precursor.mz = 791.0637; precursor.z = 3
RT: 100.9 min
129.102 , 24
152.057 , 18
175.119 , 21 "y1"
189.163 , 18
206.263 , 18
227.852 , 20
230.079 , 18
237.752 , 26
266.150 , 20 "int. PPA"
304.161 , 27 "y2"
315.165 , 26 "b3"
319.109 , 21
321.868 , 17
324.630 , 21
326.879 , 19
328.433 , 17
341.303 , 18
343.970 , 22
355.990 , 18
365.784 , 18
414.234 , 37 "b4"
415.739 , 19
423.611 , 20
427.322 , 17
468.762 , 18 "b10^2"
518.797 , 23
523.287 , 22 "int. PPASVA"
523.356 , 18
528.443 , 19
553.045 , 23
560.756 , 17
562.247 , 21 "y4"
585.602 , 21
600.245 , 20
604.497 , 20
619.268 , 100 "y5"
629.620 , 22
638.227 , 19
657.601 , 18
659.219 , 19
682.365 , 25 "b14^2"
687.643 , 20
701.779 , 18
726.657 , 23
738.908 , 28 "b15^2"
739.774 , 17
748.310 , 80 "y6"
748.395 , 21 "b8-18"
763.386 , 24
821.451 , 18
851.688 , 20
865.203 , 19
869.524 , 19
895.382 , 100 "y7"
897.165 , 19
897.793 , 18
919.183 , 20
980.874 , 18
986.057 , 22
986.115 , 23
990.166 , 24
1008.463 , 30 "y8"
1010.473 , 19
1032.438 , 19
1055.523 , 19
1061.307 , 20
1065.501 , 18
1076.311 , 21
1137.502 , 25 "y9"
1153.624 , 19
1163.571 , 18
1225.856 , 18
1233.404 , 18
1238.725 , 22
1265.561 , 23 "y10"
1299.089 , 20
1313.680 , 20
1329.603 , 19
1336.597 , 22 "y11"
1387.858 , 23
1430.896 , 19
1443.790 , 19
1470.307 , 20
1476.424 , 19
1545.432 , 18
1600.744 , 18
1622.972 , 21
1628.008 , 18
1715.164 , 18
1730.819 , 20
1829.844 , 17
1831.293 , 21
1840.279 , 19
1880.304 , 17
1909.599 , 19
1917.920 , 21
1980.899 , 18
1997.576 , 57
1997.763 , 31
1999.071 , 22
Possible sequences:
  GKEVPPASVAVAQELFEGEEER: very high, 99%
Elemental formula: C103H163N27O37
Theoretical neutral mass: 2370.1703 Da
Error: -0.4 ppm
Backbone bonds with an ion: 13 of 21
From protein: glycine--tRNA ligase (CHLRE_10g433000v5, A0A2K3D9Z9)
Residues: 1012-1033
Organism: Chlamydomonas reinhardtii
Neutral mass: 2370.169 Da
Residues the ladder does not order: G1-E3, P5-A10

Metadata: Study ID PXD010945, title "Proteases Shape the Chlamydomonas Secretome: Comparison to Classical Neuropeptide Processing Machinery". Material from Chlamydomonas reinhardtii was analysed. Recorded for this sample: material: soluble secretome of mating gametes; extract: SDS-PAGE gel slice, tryptic digest. Proteolysis: trypsin. The mass spectrometer was Orbitrap Fusion.